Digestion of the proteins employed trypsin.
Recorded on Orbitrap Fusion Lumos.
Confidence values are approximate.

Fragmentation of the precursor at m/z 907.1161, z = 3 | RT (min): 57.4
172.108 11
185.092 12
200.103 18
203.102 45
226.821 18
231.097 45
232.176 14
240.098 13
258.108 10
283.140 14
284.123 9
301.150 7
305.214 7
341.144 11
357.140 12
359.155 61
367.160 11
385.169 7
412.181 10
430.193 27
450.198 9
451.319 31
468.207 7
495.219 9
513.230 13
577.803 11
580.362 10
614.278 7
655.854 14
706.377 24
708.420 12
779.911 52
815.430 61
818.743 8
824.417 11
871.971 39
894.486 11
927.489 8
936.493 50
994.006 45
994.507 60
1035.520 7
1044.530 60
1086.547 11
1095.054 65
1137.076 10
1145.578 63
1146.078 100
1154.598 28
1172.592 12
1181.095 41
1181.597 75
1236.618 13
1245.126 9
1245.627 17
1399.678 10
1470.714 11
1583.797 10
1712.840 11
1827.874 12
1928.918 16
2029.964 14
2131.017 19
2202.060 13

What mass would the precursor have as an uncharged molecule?
In daltons, 2718.326, from (m/z − 1.00728) × 3.

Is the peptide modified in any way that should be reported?
Yes, the peptide has a TMTpro tag on K21.

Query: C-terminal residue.
It is lysine (K).

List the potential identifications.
{"TEQATTTDELAFTRPYGEQEK(tmtpro)": 0.99}

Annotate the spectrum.
ion	m/z
y17++ M+1	1146.08
y18++ M+1	1181.60
y16++	1095.05
y17++	1145.58
y11++	815.43
b3+	359.16
y15++	1044.53
y14++ M+1	994.51
y10++	779.91
y13++	936.49
b2+	231.10
y14++	994.01
a2+	203.10
y18++	1181.10
y12++	871.97
y1+	451.32
y7+	1154.60
b4+	430.19
y9++	706.38
int. QA	200.10
y19++ M+1	1245.63
int. QAT-H2O	283.14
y8++	655.85
int. EQ-H2O	240.10
b5-H2O+	513.23
y19-NH3++	1236.62
y3+	708.42
y18-NH3++	1172.59
b3-H2O+	341.14
y7++	577.80
y5+	894.49
y16-NH3++	1086.55
int. QA-CO	172.11
b4-H2O+	412.18
y2+	580.36
int. EQ	258.11
y19++	1245.13
y13-H2O++	927.49
int. QAT	301.15
y15-H2O++	1035.52
tag ion	305.21
b6-H2O+	614.28

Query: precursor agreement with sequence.
With a calculated m/z of 907.1176, the error comes to -1.6 ppm.